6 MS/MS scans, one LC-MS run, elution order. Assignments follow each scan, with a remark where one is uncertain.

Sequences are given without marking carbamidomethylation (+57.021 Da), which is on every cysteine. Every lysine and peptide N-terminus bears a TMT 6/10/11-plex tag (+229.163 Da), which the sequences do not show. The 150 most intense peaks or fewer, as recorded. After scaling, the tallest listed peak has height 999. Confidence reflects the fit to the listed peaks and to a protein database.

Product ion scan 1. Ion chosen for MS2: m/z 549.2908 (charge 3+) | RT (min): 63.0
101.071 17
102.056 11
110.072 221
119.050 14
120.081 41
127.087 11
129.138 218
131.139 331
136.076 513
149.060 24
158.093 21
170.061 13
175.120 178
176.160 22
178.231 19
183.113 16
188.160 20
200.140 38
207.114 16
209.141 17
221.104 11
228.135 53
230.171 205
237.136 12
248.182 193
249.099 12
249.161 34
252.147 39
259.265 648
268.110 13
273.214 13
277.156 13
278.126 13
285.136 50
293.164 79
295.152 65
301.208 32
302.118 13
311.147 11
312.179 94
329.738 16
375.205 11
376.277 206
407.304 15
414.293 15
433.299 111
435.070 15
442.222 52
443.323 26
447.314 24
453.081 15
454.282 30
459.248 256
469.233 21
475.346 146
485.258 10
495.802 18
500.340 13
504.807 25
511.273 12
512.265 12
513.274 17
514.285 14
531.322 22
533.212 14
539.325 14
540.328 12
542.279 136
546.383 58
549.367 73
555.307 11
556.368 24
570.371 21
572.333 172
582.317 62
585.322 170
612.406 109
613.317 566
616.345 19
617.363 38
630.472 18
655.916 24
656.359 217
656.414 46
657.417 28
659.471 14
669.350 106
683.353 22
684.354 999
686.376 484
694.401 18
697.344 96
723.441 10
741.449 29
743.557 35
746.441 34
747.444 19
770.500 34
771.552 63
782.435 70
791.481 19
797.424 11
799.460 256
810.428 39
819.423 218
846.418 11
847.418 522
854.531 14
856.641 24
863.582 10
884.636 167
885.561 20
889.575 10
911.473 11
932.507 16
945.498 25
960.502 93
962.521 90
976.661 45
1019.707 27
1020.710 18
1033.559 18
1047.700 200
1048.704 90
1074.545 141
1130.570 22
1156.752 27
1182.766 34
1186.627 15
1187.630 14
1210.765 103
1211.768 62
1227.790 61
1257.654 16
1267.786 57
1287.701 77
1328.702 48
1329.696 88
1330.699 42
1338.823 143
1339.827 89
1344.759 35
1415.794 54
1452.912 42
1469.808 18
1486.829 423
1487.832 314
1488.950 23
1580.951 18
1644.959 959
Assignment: Q[Ammonia-loss]GSGAAYLNIFHR [favoured, 70%]
Measured neutral mass: 1644.851 Da
Fragment annotation: 110.07 [immonium H], 120.08 [immonium F], 129.14 [tag reporter], 131.14 [tag reporter], 136.08 [immonium Y], 158.09 [y1-NH3], 175.12 [y1], 200.14 [int LN-CO], 228.14 [int LN], 230.17 [cleaved tag], 249.16 [int YL-CO], 277.16 [int YL], 285.14 [int FH], 295.15 [y2-NH3], 312.18 [y2], 375.21 [int NIF], 442.22 [y3-NH3], 459.25 [y3], 485.26 [b3], 512.27 [int NIFH], 514.29 [a4], 542.28 [b4], 555.31 [y4-NH3], 572.33 [y4], 585.32 [a5], 613.32 [b5], 656.36 [a6], 669.35 [y5-NH3], 684.35 [b6], 686.38 [y5], 782.44 [y6-NH3], 799.46 [y6], 819.42 [a7], 847.42 [b7], 932.51 [a8], 945.50 [y7-NH3], 960.50 [b8], 962.52 [y7], 1033.56 [y8], 1074.55 [b9]

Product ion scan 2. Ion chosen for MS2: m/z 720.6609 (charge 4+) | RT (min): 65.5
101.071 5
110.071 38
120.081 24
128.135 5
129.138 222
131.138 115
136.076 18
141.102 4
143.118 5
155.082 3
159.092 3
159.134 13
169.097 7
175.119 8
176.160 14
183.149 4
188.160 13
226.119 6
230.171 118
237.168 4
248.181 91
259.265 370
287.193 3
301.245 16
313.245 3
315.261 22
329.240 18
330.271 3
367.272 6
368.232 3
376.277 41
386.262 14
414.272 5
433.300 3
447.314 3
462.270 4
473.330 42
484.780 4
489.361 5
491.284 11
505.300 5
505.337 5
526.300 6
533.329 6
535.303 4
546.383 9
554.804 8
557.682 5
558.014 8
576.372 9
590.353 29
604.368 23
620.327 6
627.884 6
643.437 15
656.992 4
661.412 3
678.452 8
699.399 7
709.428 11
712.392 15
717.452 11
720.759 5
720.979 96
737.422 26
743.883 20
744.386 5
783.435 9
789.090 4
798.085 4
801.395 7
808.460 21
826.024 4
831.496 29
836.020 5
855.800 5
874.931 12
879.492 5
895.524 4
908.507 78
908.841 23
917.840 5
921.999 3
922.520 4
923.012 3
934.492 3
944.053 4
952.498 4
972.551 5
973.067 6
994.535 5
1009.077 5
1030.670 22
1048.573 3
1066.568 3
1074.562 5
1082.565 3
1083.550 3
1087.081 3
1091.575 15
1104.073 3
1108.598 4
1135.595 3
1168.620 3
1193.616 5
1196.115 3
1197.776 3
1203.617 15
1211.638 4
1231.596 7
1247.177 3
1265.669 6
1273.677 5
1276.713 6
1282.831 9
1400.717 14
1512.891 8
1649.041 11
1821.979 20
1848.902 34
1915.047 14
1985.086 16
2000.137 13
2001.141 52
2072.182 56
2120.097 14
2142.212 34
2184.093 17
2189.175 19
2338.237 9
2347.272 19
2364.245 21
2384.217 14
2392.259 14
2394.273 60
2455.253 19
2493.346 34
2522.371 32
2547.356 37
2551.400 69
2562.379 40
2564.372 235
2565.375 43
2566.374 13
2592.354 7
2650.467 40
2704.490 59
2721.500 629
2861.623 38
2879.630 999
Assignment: VGFGFAAGGSEFGGKPAEKK, carrying a sodium ion in place of a proton (+21.982 Da) at an undetermined site [uncertain, 40%]
Measured neutral mass: 2878.614 Da
Fragment annotation: 120.08 [immonium F], 128.14 [tag reporter], 129.14 [tag reporter], 131.14 [tag reporter], 230.17 [cleaved tag], 301.25 [a1], 329.24 [b1], 367.27 [y2^2+], 376.28 [y1], 386.26 [b2], 505.34 [a3], 533.33 [b3], 590.35 [b4], 709.43 [a5], 737.42 [b5], 808.46 [b6], 879.49 [b7], 944.05 [y11^2+], 1030.67 [y5], 1231.60 [b11], 1649.04 [y9], 2001.14 [y13], 2072.18 [y14], 2551.40 [y19], 2879.63 [precursor]

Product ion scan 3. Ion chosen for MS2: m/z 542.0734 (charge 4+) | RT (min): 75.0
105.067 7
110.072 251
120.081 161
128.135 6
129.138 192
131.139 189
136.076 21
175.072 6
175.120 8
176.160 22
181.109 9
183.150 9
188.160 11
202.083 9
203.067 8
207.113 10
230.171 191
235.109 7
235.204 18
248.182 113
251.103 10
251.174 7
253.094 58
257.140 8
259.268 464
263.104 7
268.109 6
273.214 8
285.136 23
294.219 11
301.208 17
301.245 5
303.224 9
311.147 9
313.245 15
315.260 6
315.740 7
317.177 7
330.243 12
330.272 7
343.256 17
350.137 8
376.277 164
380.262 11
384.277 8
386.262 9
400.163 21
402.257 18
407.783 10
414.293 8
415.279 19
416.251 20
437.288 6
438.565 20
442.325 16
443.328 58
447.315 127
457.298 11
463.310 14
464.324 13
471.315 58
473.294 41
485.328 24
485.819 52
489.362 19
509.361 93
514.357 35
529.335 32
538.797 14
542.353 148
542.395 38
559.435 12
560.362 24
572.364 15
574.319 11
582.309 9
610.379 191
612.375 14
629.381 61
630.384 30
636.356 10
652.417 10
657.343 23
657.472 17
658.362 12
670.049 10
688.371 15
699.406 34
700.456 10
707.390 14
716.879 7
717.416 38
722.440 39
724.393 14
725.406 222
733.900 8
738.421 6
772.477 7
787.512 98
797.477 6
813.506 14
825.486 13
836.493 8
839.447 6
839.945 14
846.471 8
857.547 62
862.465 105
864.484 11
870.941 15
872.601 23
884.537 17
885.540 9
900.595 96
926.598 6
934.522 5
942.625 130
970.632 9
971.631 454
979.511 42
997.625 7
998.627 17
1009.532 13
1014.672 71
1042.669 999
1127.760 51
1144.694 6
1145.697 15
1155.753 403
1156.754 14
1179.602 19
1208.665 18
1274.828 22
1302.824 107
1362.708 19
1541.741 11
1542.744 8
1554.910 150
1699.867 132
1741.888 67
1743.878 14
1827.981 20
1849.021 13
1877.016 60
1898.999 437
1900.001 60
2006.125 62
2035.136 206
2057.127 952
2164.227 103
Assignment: KAEIAAIFHDYAK selected as M+1 [secure, 99%]
Modifications: only the fixed ones
Theoretical neutral mass: 2163.2661 Da
Matched intensity: 49%
Cleavages seen: 11 of 12
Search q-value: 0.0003
Measured neutral mass: 2164.264 Da (M+1 peak)
Fragment annotation: 110.07 [immonium H], 120.08 [immonium F], 128.14 [tag reporter], 129.14 [tag reporter], 131.14 [tag reporter], 136.08 [immonium Y], 207.11 [int YA-CO], 230.17 [cleaved tag], 235.11 [int YA], 253.09 [int HD], 257.14 [int FH-CO], 285.14 [int FH], 294.22 [b1^2+], 350.14 [int DYA], 376.28 [y1], 400.16 [int FHD], 447.32 [y2], 559.44 [a1], 610.38 [y3], 707.39 [y4-H2O], 725.41 [y4], 787.51 [b3], 862.47 [y5], 872.60 [a4], 900.60 [b4], 971.63 [b5], 1009.53 [y6], 1014.67 [a6], 1042.67 [b6], 1127.76 [a7], 1155.75 [b7], 1156.75 [b7 isotope], 1274.83 [a8], 1302.82 [b8], 1554.91 [b10]

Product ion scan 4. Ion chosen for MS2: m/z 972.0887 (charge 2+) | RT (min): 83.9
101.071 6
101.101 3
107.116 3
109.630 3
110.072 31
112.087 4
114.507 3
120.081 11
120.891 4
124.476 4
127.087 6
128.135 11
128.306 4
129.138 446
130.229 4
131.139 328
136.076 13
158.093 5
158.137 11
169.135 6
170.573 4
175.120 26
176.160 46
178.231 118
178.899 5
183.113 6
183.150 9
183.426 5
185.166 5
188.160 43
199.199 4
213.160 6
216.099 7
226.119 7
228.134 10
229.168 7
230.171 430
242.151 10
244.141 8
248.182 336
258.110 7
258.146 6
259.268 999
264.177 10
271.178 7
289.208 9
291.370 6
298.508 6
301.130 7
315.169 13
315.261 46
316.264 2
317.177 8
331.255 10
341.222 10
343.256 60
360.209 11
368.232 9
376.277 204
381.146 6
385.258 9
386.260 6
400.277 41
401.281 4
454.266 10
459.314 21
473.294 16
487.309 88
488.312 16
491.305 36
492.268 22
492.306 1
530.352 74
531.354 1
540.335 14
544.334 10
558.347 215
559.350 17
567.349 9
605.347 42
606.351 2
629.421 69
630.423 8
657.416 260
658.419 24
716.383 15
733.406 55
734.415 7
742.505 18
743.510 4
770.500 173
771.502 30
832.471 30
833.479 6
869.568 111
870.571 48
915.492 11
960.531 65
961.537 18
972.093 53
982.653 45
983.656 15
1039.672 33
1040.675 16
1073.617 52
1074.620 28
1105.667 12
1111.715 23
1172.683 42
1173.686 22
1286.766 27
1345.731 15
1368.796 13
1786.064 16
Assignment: LGSAVIVLGAVQNDK selected as M+1 [secure, 99%]
Modifications: only the fixed ones
Theoretical neutral mass: 1941.1665 Da
Matched intensity: 62%
Cleavages seen: 14 of 14
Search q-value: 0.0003
Measured neutral mass: 1942.163 Da (M+1 peak)
Fragment annotation: 101.07 [immonium Q], 128.14 [tag reporter], 129.14 [tag reporter], 131.14 [tag reporter], 185.17 [int VI-CO], 213.16 [int VI], 216.10 [int GSA], 228.13 [int VQ], 230.17 [cleaved tag], 242.15 [int LGA], 258.15 [int SAV], 315.17 [int GSAV], 315.26 [a1], 316.26 [a1 isotope], 341.22 [int VLGA], 343.26 [b1], 376.28 [y1], 400.28 [b2], 401.28 [b2 isotope], 459.31 [a3], 473.29 [y2-H2O], 487.31 [b3], 488.31 [b3 isotope], 491.31 [y2], 492.31 [y2 isotope], 530.35 [a4], 531.35 [a4 isotope], 540.34 [b4-H2O], 558.35 [b4], 559.35 [b4 isotope], 605.35 [y3], 606.35 [y3 isotope], 629.42 [a5], 630.42 [a5 isotope], 657.42 [b5], 658.42 [b5 isotope], 716.38 [y4-NH3], 733.41 [y4], 734.42 [y4 isotope], 742.51 [a6], 743.51 [a6 isotope], 770.50 [b6], 771.50 [b6 isotope], 832.47 [y5], 833.48 [y5 isotope], 869.57 [b7], 870.57 [b7 isotope], 960.53 [y7], 961.54 [y7 isotope], 982.65 [b8], 983.66 [b8 isotope], 1039.67 [b9], 1040.68 [b9 isotope], 1073.62 [y8], 1074.62 [y8 isotope], 1172.68 [y9], 1173.69 [y9 isotope]

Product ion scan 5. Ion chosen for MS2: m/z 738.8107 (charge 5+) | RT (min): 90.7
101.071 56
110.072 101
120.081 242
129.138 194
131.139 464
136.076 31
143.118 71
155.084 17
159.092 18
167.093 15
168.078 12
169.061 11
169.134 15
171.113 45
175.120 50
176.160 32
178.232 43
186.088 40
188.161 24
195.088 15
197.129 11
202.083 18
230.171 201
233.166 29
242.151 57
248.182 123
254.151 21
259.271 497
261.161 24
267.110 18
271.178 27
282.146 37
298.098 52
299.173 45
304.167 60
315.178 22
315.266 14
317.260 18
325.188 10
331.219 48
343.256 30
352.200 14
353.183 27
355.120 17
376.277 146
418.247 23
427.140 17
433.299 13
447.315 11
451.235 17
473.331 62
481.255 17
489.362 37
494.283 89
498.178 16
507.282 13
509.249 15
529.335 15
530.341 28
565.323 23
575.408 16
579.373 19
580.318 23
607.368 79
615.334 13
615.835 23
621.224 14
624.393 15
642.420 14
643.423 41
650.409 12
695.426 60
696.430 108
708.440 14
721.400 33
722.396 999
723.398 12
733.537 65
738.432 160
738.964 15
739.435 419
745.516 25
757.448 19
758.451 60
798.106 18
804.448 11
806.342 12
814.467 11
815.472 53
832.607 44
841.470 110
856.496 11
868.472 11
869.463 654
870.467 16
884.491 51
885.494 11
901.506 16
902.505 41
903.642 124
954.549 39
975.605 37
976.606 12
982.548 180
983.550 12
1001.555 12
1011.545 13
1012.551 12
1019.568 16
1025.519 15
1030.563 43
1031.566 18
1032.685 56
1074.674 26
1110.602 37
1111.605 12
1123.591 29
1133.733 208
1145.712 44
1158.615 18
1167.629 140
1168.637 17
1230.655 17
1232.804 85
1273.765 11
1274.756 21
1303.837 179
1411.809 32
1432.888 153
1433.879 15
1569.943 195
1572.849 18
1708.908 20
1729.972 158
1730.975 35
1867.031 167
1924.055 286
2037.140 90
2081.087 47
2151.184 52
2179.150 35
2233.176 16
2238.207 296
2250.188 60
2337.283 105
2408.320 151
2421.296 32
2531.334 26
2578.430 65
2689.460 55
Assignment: TYLDFIQGIAVSNLGHCHEAVTEAVKK selected as M+2 [secure, 99%]
Modifications: only the fixed ones
Theoretical neutral mass: 3687.0063 Da
Matched intensity: 68%
Cleavages seen: 26 of 26
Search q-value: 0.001
Measured neutral mass: 3689.017 Da (M+2 peak)
Fragment annotation: 101.07 [immonium Q], 110.07 [immonium H], 120.08 [immonium F], 129.14 [tag reporter], 131.14 [tag reporter], 136.08 [immonium Y], 143.12 [int GI-CO], 167.09 [int GH-CO], 171.11 [int GI], 186.09 [int QG], 195.09 [int GH], 202.08 [int SN], 230.17 [cleaved tag], 233.17 [int FI-CO], 242.15 [int IQ], 261.16 [int FI], 267.11 [int HE], 298.10 [int HC], 299.17 [int IQG], 331.22 [b1], 355.12 [int GHC], 376.28 [y1], 427.14 [int CHE], 494.28 [b2], 498.18 [int CHEA], 579.37 [a3], 607.37 [b3], 643.42 [y8-H2O^2+], 722.40 [b4], 723.40 [b4 isotope], 733.54 [y2], 832.61 [y3], 841.47 [a5], 869.46 [b5], 870.47 [b5 isotope], 903.64 [y4], 954.55 [a6], 982.55 [b6], 983.55 [b6 isotope], 1032.69 [y5], 1110.60 [b7], 1111.61 [b7 isotope], 1133.73 [y6], 1167.63 [b8], 1168.64 [b8 isotope], 1232.80 [y7], 1303.84 [y8], 1432.89 [y9], 1433.88 [y9 isotope], 1569.94 [y10], 1729.97 [y11], 1730.98 [y11 isotope], 1867.03 [y12], 1924.06 [y13], 2037.14 [y14], 2151.18 [y15], 2238.21 [y16], 2337.28 [y17], 2408.32 [y18], 2578.43 [y20], 2689.46 [y21-NH3]

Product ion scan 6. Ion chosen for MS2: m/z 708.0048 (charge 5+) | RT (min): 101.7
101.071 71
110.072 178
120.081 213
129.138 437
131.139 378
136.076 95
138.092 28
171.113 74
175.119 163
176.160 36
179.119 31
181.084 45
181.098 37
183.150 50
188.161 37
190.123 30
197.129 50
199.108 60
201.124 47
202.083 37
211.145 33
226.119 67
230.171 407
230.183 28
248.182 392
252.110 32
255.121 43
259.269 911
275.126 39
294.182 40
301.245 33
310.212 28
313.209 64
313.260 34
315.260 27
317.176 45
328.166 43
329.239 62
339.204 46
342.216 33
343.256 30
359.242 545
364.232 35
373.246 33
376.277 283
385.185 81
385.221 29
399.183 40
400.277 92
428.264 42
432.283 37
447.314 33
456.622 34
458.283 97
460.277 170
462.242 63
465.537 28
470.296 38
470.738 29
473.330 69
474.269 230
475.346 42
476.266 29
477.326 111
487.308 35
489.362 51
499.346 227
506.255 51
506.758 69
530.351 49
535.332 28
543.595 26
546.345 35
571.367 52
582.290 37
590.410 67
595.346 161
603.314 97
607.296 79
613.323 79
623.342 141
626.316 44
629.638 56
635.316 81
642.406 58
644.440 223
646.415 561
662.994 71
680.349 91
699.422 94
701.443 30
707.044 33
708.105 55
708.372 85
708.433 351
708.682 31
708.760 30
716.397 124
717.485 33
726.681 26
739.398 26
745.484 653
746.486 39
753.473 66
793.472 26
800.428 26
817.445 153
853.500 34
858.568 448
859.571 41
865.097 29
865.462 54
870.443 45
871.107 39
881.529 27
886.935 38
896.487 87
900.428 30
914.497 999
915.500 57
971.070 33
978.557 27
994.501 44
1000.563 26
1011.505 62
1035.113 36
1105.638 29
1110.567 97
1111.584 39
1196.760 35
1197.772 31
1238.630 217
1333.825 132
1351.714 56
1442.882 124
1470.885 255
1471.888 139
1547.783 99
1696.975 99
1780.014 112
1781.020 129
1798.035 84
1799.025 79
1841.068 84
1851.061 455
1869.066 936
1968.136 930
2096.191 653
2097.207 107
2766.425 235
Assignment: VAVFVLPQIHHPETAVQIISNVPTLEN[Deamidated]AIR [secure, 99%]
Modifications: deamidation on N27
Theoretical neutral mass: 3534.9765 Da
Matched intensity: 62%
Cleavages seen: 21 of 29
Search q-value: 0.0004
Measured neutral mass: 3534.988 Da
Fragment annotation: 101.07 [immonium Q], 110.07 [immonium H], 120.08 [immonium F], 129.14 [tag reporter], 131.14 [tag reporter], 171.11 [int AV], 175.12 [y1], 181.10 [int PT-H2O], 183.15 [int LP-CO], 197.13 [int VP], 199.11 [int PT], 201.12 [int IS], 202.08 [int SN], 211.15 [int LP], 226.12 [int PQ], 230.17 [cleaved tag], 275.13 [int HH], 301.25 [a1], 310.21 [int VLP], 329.24 [b1], 339.20 [int LPQ], 342.22 [y3-NH3], 359.24 [y3], 400.28 [b2], 474.27 [y4], 476.27 [int PQIH], 499.35 [b3], 603.31 [y5], 613.32 [int PQIHH], 626.32 [int PETAVQ], 646.42 [b4], 716.40 [y6], 717.49 [a5], 745.48 [b5], 746.49 [b5 isotope], 817.45 [y7], 858.57 [b6], 859.57 [b6 isotope], 896.49 [y8-H2O], 914.50 [y8], 915.50 [y8 isotope], 1196.76 [b9], 1197.77 [b9 isotope], 1333.83 [b10], 1442.88 [a11], 1470.89 [b11], 1471.89 [b11 isotope], 1696.98 [b13], 1780.01 [b14-H2O], 1781.02 [b14-H2O isotope], 1798.04 [b14], 1799.03 [b14 isotope], 1841.07 [a15], 1851.06 [b15-H2O], 1869.07 [b15], 1968.14 [b16], 2096.19 [b17], 2097.21 [b17 isotope]

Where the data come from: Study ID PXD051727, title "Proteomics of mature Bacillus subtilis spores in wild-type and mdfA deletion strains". The sample was taken from Bacillus subtilis PY79. Experimental condition: strain: PY79; material: mature spores; extract: high pH reversed-phase peptide fraction; fraction: 7. The proteins were cleaved with trypsin. Spectrometer: Orbitrap Fusion.